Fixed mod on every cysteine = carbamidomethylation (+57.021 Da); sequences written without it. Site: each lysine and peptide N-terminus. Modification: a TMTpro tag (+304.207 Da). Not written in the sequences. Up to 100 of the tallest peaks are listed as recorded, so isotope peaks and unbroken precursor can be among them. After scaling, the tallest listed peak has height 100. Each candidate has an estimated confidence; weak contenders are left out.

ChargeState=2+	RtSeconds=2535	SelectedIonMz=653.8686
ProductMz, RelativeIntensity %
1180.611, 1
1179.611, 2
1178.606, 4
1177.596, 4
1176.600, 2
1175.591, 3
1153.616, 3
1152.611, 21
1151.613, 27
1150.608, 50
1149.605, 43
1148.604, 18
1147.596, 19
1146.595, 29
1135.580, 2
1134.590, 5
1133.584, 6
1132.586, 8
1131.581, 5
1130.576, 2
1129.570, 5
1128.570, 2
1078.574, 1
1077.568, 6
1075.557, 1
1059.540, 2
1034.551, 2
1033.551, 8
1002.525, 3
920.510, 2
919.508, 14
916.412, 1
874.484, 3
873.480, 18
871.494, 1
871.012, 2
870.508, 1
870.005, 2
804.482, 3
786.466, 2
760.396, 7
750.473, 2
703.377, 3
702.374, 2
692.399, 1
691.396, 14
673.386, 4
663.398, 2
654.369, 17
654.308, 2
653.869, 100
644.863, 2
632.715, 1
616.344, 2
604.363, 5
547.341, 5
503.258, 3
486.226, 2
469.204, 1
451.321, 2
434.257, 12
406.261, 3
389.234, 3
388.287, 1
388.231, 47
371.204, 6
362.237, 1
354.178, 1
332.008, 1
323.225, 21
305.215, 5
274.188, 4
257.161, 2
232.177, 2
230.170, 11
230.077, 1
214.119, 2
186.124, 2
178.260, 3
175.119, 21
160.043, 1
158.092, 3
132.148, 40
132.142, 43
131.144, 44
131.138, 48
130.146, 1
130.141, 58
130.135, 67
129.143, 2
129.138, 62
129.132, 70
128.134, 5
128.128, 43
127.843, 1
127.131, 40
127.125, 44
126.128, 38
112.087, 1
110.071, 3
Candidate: ELGSLDNVR
Certainty: 0.99
Other contenders: none found
Mods: only the fixed ones; Formula: C49[13C]7H96N14[15N]2O19; Precursor error: +1.0 ppm; Bonds covered: 8 of 8; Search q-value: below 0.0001; Protein: Biliverdin reductase A (Blvra, Q9CY64); Position in protein: 46-54; Protein's organism: Mus musculus; Precursor neutral mass: 1305.723 Da
Fragment assignments: y1+ 175.12, y2+ 274.19, y3+ 388.23, y4+ 503.26, y5+ 616.34, y6+ 703.38, y7+ 760.40, y8+ 873.48, b1+ 434.26, b2+ 547.34, b3+ 604.36, b4+ 691.40, b5+ 804.48, b6+ 919.51, b7+ 1033.55, y1-NH3+ 158.09, y2-NH3+ 257.16, y3-NH3+ 371.20, b4-H2O+ 673.39, b5-H2O+ 786.47, a1+ 406.26, a4+ 663.40, precursor-H2O++ 644.86, precursor++ 653.87, internal-NV-CO 186.12, internal-NV 214.12, internal-DN 230.08, imm R-NH3 112.09, intact tag 305.22, reporter 126.13, reporter 127.13, reporter 127.13, reporter 128.13, reporter 128.13, reporter 129.13, reporter 129.14, reporter 129.14, reporter 130.14, reporter 130.14, reporter 130.15, reporter 131.14, reporter 131.14, reporter 132.14, reporter 132.15, y3+ isotope 389.23, precursor++ isotope 654.37, b4+ isotope 692.40, y8+ isotope 874.48, b6+ isotope 920.51, b7+ isotope 1034.55

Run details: The sample material stems from Mus musculus. Sample conditions: material: heart. The proteins underwent trypsin digestion. Acquisition: HCD on Orbitrap Fusion Lumos.